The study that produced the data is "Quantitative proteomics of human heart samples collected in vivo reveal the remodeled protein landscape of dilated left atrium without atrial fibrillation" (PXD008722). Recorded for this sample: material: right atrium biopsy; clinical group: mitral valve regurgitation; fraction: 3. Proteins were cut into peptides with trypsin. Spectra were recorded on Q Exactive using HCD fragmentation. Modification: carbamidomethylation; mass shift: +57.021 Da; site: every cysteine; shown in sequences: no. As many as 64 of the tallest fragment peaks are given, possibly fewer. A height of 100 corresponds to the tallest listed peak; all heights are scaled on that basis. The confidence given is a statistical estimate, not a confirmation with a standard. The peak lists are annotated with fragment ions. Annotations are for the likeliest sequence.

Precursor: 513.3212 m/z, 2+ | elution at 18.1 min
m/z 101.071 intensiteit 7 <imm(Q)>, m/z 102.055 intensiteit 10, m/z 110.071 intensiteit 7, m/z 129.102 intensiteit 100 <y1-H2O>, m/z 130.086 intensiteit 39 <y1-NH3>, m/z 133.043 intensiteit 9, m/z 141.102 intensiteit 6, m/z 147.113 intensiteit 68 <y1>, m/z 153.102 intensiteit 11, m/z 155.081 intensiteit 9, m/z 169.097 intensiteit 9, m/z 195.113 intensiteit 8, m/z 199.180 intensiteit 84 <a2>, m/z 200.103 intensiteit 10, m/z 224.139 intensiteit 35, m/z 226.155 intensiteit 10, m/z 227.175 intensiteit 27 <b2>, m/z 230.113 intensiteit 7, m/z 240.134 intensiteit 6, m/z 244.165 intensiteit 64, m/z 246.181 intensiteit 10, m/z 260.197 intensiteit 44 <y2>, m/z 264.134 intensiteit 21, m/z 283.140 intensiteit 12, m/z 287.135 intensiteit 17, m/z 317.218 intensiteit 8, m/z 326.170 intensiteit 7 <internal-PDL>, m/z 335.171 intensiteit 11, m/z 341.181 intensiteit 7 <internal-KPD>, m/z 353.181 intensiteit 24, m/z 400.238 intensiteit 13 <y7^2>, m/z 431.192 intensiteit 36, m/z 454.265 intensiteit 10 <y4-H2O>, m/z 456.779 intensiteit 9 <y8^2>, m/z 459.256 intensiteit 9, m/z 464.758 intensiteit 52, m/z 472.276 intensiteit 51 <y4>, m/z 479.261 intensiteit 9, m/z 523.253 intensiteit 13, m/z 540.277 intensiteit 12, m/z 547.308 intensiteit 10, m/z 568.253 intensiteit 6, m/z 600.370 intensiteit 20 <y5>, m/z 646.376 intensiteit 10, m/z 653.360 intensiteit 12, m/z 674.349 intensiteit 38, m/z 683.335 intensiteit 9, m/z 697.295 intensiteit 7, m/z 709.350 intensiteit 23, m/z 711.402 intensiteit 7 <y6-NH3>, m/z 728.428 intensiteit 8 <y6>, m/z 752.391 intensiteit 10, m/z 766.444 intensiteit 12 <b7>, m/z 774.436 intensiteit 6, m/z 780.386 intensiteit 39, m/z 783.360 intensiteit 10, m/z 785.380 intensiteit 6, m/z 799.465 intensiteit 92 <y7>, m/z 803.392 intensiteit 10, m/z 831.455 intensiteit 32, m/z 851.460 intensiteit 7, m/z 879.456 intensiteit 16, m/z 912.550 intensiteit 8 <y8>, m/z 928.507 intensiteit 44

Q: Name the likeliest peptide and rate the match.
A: LIAQKPDLK (confident, 99%)

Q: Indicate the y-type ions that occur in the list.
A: y1, y2, y4, y5, y6, y7 and y8.

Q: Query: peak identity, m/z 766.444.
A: For m/z 766.444, the assignment is b7: the first 7 residues (LIAQKPD), charge 1+.